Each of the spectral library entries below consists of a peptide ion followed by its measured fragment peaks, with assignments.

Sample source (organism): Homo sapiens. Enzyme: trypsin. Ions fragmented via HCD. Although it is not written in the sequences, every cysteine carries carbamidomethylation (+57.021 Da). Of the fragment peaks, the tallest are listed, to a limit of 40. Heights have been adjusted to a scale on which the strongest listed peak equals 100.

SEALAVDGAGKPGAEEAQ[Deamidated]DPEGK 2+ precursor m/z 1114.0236
129.1024 : 8 = y1-H2O
185.1278 : 4 = internal-AL
186.1232 : 8 = y2-H2O
204.1342 : 20 = y2
217.0813 : 15 = b2
227.1027 : 4 = internal-PE
284.1226 : 3 = internal-PEG
288.1191 : 39 = b3
359.1545 : 3
373.2100 : 6 = a4
401.2020 : 14 = b4
412.2150 : 7 = y4-H2O
427.2165 : 3
430.2292 : 100 = y4
444.2448 : 3 = a5
454.2285 : 13 = b5-H2O
472.2386 : 18 = b5
545.2559 : 11 = y5
571.3102 : 8 = b6
684.2858 : 3
686.3370 : 3 = b7
798.3380 : 3
799.3140 : 15
874.3870 : 4 = y8
913.9282 : 9 = y19 2+
984.4323 : 4
999.5252 : 6 = b11
1003.4196 : 3 = y9
1005.9863 : 4 = y21 2+
1105.0221 : 9 = p-H2O 2+
1227.5371 : 23
1228.5360 : 63 = y12
1413.6692 : 17 = y14
1414.6479 : 8
1541.7078 : 17 = y16
1656.7343 : 14 = y17
1683.7616 : 4
1755.8009 : 3 = y18
1797.8224 : 28 = b19
1826.8380 : 3 = y19
Probability: 99%